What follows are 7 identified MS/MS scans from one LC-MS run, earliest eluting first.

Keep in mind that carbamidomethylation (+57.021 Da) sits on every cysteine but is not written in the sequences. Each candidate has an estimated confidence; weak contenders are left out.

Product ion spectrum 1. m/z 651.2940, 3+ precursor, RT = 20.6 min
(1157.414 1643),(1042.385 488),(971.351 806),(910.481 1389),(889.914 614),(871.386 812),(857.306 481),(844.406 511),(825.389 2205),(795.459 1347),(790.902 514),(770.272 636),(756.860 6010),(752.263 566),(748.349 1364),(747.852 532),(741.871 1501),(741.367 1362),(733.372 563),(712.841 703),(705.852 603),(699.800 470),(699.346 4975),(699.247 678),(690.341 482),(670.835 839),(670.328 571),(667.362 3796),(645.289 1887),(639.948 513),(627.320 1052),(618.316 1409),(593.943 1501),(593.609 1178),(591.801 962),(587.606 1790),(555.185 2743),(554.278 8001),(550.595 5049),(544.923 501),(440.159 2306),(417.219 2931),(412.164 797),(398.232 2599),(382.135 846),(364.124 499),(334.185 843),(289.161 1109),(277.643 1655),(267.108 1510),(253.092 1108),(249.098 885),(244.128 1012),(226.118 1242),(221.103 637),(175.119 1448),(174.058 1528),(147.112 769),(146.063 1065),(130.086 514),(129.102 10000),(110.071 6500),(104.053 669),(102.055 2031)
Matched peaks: immonium E 102.055, immonium M 104.053, immonium H 110.071, y1 175.119, DK internal 244.128, EH-18 internal 249.098, EH internal 267.108, y4^2+ 277.643, y2 289.161, y5^2+ 334.185, y6^2+ 398.232, y3 417.219, y4 554.278, y10^2+ 591.801, y11-18^2+ 618.316, y11^2+ 627.320, parent-18^3+ 645.289, y5 667.362, y12^2+ 670.835, y13-18^2+ 690.341, b6 699.247, y13^2+ 699.346, b13^2+ 699.800, y14-17^2+ 747.852, y6 795.459, y7 910.481, b11 1157.414
Ranking: {"(+43.01)-MEHNGSASNADKIHQNR": "strong"}
From protein: Caveolae-associated protein 4 (CAVIN4, Q5BKX8)
Location: 1-17
Precursor neutral mass: 1950.860 Da
Order taken from the database: M1-N4, S8-A10

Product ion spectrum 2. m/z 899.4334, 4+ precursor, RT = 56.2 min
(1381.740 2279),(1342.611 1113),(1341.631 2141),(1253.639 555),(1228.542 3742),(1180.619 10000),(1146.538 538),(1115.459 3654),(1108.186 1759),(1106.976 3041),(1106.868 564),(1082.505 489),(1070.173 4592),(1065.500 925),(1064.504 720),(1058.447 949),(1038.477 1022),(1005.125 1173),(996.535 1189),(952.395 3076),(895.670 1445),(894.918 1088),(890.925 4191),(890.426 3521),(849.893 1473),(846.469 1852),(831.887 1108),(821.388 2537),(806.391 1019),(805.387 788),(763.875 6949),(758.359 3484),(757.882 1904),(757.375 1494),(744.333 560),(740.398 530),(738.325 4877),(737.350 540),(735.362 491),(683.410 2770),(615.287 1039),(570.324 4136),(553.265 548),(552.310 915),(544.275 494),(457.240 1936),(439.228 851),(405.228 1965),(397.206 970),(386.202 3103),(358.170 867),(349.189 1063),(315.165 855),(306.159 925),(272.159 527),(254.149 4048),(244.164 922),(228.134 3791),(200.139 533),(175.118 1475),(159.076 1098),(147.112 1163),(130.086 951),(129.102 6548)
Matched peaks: y1-18 129.102, y1-17 130.086, y1 147.112, b2 159.076, a3 244.164, b3-18 254.149, b3 272.159, SIN internal 315.165, y3 349.189, b4 386.202, y5 615.287, y19^3+ 738.325, b8 740.398, y6 744.333, parent-17^4+ 894.918, y18^2+ 1058.447, y28^3+ 1070.173, b29^3+ 1082.505, y19^2+ 1106.976, y29^3+ 1108.186, b12 1253.639, b13 1381.740
Ranking: {"ASINPVTGRVEEKPPNPMEGMTEEQKEHEAMK at M+1": "strong"}
From protein: Chaperone Ric-8A (RIC8A, Q9NPQ8)
Location: 451-482
Precursor neutral mass: 3593.704 Da (M+1 peak)
Order taken from the database: A1-S2, P5-G8, R9-E12, P15-K26, H28-E29, A30-M31

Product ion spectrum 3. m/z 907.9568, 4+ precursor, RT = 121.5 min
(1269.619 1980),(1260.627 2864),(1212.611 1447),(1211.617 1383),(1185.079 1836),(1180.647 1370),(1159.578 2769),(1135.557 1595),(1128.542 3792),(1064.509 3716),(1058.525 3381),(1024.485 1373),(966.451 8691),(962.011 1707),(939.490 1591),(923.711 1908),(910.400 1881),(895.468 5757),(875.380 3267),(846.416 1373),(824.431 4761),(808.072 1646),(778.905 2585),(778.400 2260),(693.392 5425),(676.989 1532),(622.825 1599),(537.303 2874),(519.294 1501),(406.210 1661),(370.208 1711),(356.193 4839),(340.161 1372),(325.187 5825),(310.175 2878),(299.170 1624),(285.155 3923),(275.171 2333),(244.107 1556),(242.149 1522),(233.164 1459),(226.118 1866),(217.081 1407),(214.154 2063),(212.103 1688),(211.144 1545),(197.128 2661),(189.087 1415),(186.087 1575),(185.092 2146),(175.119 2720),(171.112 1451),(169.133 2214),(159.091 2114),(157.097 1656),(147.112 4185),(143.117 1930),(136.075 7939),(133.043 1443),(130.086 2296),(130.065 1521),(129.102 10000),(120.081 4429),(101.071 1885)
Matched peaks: immonium Q 101.071, y1-18 129.102, y1-17 130.086, immonium C(cam) 133.043, immonium Y 136.075, AV-28 internal 143.117, y1 147.112, GV internal 157.097, PV-28 internal 169.133, AV internal 171.112, TS internal 189.087, PV internal 197.128, QL-28 internal 214.154, SE internal 217.081, QL internal 242.149, y2 310.175, PVQ internal 325.187, y4-18 519.294, y4 537.303, b13^2+ 622.825, b20^3+ 676.989, y6 693.392, b16^2+ 778.400, b16^2+ iso1 778.905, y7 824.431, y8 895.468, b19^2+ 966.451, y9 1058.525, b21^2+ 1064.509, b22^2+ 1128.542, y10 1159.578, b23^2+ 1185.079, y11 1260.627
Ranking: {"SGKGAVTSEALKDPDVCTDPVQLTTYAMGVNIYK": "strong"}
From protein: Large ribosomal subunit protein mL54 (MRPL54, Q6P161)
Location: 46-79
Precursor neutral mass: 3627.798 Da
Order taken from the database: S1-D13, P14-V16, C17-D19, G29-V30, N31-I32

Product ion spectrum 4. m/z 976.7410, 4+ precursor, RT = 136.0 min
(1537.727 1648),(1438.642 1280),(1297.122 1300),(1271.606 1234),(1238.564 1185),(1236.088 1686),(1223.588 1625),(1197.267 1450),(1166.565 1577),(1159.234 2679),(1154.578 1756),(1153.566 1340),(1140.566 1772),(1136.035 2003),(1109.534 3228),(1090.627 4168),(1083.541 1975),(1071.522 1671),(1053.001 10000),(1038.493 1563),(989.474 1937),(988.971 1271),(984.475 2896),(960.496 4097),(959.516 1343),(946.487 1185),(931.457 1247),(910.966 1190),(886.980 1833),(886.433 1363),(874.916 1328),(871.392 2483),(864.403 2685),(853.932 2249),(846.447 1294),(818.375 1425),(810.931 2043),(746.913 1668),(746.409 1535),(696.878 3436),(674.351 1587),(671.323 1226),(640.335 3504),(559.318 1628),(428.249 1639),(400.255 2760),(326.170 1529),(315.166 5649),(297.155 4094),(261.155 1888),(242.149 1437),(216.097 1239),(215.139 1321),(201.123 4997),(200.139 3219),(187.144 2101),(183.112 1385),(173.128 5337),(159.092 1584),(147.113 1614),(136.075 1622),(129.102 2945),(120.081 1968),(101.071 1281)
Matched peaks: immonium Q 101.071, immonium F 120.081, y1-18 129.102, y1 147.113, a2 173.128, b2-18 183.112, LT-28 internal 187.144, b2 201.123, LT internal 215.139, TN internal 216.097, QI internal 242.149, y2 261.155, b3-18 297.155, b3 315.166, a4 400.255, b4 428.249, y5 559.318, y6 674.351, y15^2+ 818.375, y16^2+ 874.916, y17^2+ 931.457, y18^2+ 988.971, y18^2+ iso1 989.474, y20^2+ 1053.001, b10 1083.541, y21^2+ 1109.534, y32^3+ 1159.234, y22^2+ 1166.565, y23^2+ 1223.588, y24^2+ 1297.122
Ranking: {"VTNIGNQQIDKVFNNIGADLLTGSESENKEDGLQNK at M+1": "strong"}
From protein: SCY1-like protein 2 (SCYL2, Q6P3W7)
Location: 637-672
Precursor neutral mass: 3902.935 Da (M+1 peak)
Order taken from the database: V1-T2, G5-D10, K11-V12, G17-A18, T22-E30, G32-Q34

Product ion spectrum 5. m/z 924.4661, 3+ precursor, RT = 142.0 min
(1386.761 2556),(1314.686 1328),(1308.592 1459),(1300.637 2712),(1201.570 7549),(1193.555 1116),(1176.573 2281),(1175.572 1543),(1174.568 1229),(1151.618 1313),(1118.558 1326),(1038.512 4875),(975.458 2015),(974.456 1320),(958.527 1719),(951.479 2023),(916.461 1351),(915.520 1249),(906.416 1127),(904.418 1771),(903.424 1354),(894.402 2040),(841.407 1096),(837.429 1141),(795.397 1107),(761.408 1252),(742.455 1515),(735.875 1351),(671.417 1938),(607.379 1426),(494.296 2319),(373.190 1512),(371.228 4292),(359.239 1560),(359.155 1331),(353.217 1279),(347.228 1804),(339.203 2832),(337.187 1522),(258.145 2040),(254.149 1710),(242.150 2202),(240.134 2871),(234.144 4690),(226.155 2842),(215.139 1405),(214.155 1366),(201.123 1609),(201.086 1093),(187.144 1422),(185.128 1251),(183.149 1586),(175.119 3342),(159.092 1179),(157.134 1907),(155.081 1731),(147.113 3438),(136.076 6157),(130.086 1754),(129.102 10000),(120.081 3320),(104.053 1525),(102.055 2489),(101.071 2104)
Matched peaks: immonium Q 101.071, a1 102.055, immonium M 104.053, immonium F 120.081, y1-18 129.102, y1-17 130.086, immonium Y 136.076, y1 147.113, LS internal 201.123, LQ-28 internal 214.155, y2 234.144, b2-18 240.134, LQ internal 242.150, b2 258.145, PLQ internal 339.203, y3 347.228, b3-18 353.217, b3 371.228, LQM internal 373.190, y4 494.296, y5 607.379, b13^2+ 735.875, y7 837.429, y8 951.479, y9 1038.512, y10 1201.570, y11 1300.637
Ranking: {"EKIPLQMEELSTAVYSNDDLFISK at M+1": "strong"}
From protein: Reticulon-4 (RTN4, Q9NQC3)
Location: 826-849
Precursor neutral mass: 2770.376 Da (M+1 peak)
Order taken from the database: E1-K2, P4-A13

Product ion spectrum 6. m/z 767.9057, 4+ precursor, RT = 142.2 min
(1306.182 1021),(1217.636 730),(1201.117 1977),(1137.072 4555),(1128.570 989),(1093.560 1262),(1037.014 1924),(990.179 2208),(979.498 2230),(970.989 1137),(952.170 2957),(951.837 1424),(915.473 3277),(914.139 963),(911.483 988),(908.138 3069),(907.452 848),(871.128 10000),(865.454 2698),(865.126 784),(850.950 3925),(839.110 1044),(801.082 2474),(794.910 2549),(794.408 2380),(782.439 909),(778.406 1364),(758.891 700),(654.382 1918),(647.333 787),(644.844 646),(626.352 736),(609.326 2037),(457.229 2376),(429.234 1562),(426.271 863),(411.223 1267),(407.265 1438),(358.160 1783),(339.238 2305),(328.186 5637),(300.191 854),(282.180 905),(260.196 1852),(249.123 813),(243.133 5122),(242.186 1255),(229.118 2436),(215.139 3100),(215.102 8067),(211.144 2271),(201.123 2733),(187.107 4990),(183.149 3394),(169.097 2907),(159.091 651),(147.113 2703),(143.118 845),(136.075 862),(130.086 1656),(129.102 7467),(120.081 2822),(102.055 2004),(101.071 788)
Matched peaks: immonium Q 101.071, immonium E 102.055, immonium F 120.081, y1-18 129.102, y1-17 130.086, y1 147.113, PL-28 internal 183.149, a2 187.107, SL internal 201.123, PL internal 211.144, b2 215.102, LE-28 internal 215.139, DL internal 229.118, y2-18 242.186, LE internal 243.133, y2 260.196, a3 300.191, b3 328.186, PLK internal 339.238, DLE internal 358.160, y3 407.265, PLKS internal 426.271, a4 429.234, b4 457.229, y5-17 647.333, PLKSLD internal 654.382, y12^2+ 758.891, y6 778.406, y13^2+ 794.408, y13^2+ iso1 794.910, y20^3+ 801.082, y14^2+ 850.950, y22^3+ 871.128, y7 907.452, y23^3+ 914.139, y15^2+ 915.473, y24^3+ 951.837, y24^3+ iso1 952.170, y16-17^2+ 970.989, y16^2+ 979.498, y25^3+ 990.179, y17^2+ 1037.014, y18^2+ 1093.560, y19^2+ 1137.072, y20^2+ 1201.117, y22^2+ 1306.182
Ranking: {"VDLEPLKSLDQEIARPLENENQEFLK at M+1": "strong"}
From protein: Nestin (NES, P48681)
Location: 783-808
Precursor neutral mass: 3067.594 Da (M+1 peak)
Order taken from the database: P5-L6, R15-N19, N21-E23

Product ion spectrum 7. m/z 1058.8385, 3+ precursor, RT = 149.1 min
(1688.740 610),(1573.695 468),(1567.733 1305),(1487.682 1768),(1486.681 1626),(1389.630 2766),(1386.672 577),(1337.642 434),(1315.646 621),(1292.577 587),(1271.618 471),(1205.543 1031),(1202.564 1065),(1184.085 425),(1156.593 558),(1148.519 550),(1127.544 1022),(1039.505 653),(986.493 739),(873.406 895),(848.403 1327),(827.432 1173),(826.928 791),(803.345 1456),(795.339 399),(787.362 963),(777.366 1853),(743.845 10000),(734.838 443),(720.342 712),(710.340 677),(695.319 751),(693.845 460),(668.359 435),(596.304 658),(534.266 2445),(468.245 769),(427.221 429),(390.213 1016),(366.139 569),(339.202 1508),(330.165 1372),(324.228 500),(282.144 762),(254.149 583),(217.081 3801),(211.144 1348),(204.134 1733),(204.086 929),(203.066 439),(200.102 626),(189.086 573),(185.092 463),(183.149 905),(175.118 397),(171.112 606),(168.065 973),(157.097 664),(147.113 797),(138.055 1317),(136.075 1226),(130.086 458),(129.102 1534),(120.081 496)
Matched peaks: y1-18 129.102, y1-17 130.086, immonium Y 136.075, y1 147.113, SP-28 internal 157.097, AV internal 171.112, IP-28 internal 183.149, SP internal 185.092, a2 189.086, DS internal 203.066, y2 204.134, IP internal 211.144, b2 217.081, SPP internal 282.144, IPL internal 324.228, b3 330.165, PLQ internal 339.202, y3 390.213, b4 427.221, PLQE internal 468.245, y5 534.266, PLQEQ internal 596.304, b6 668.359, y14^2+ 695.319, PLQEQN internal 710.340, y6 720.342, y15-18^2+ 734.838, y15^2+ 743.845, y7 777.366, y16^2+ 787.362, y8 848.403, b9 1039.505, y11 1148.519, b10 1202.564, y12 1205.543, y13 1292.577, b11 1315.646, y14 1389.630, y15 1486.681, y15 iso1 1487.682, y17 1688.740
Ranking: {"SEIPLQEQNYLAVDSPPSGGGWAGWGSWGK at M+1": "strong"}
From protein: Protein NOXP20 (FAM114A1, Q8IWE2)
Location: 106-135
Precursor neutral mass: 3173.494 Da (M+1 peak)
Order taken from the database: S1-E2, L5-Q6, E7-N9, A12-V13, G20-W22, G26-S27

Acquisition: Material from Homo sapiens was analysed. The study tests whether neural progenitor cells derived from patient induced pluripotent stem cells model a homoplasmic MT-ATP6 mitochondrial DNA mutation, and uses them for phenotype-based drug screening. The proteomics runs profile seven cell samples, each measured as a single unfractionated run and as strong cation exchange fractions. Experimental condition: method: strong cation exchange fractionation; extract: strong cation exchange peptide fraction; fraction: SCX fraction 5. Enzymatic digestion was performed using trypsin. The peptide ions were fragmented by HCD.